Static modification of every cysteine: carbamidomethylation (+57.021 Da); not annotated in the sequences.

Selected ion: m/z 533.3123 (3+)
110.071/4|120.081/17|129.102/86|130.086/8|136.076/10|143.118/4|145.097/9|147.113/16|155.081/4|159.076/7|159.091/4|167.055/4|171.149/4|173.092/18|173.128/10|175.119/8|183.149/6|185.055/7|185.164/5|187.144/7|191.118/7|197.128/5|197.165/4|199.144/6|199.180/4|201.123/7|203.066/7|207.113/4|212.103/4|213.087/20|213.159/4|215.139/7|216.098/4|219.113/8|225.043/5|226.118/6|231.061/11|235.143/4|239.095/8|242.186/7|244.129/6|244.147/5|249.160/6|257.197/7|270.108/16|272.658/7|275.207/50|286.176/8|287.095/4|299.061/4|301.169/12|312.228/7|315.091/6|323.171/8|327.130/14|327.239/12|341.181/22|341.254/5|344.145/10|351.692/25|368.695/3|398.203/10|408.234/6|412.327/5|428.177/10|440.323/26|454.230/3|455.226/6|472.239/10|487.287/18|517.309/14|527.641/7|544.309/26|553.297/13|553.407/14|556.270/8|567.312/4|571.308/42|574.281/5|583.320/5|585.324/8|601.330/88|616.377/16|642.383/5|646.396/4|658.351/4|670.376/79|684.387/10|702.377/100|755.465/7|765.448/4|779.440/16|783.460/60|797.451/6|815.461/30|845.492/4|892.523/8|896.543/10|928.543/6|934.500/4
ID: DDIKVVILTGGPDKK
Reliability: high, 99%
Modified residues: none; Monoisotopic mass: 1596.9087 Da; Mass error: +4.0 ppm; Explained intensity: 74%; Bond coverage: 12 of 14; Precursor neutral mass: 1596.915 Da
Ions assigned:
129.102 → y1-H2O
130.086 → y1-NH3
147.113 → y1
155.081 → GP internal
159.076 → TG internal
171.149 → VV-CO internal
185.164 → VI-CO internal
187.144 → LT-CO internal
197.128 → LT-H2O internal
199.144 → VV internal
203.066 → a2
212.103 → GGP internal
213.087 → PD internal
213.159 → VI internal
215.139 → LT internal
216.098 → TGG internal
231.061 → b2
235.143 → y4-H2O²⁺
242.186 → IK internal
244.129 → DK internal
244.147 → y4²⁺
257.197 → y2-H2O
270.108 → GPD internal
272.658 → y5²⁺
275.207 → y2
301.169 → y6²⁺
312.228 → VVI internal
327.130 → GGPD internal
327.239 → KVV internal
341.181 → PDK internal
341.254 → IKV internal
344.145 → b3
351.692 → y7²⁺
398.203 → GPDK internal
408.234 → y8²⁺
440.323 → IKVV internal
454.230 → b4-H2O
472.239 → b4
487.287 → y4
544.309 → y5
553.297 → b5-H2O
571.308 → b5
583.320 → y6-H2O
601.330 → y6
642.383 → a6
670.376 → b6
702.377 → y7
755.465 → a7
765.448 → b7-H2O
783.460 → b7
797.451 → y8-H2O
815.461 → y8
896.543 → b8
928.543 → y9

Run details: Material from Roseburia intestinalis L1-82 was analysed. Experimental condition: strain: L1-82; genome: PRJNA30005; medium: YCFA with 0.5% glucose; time: mid-exponential phase. The protease here was trypsin. Instrument: Q Exactive, HCD.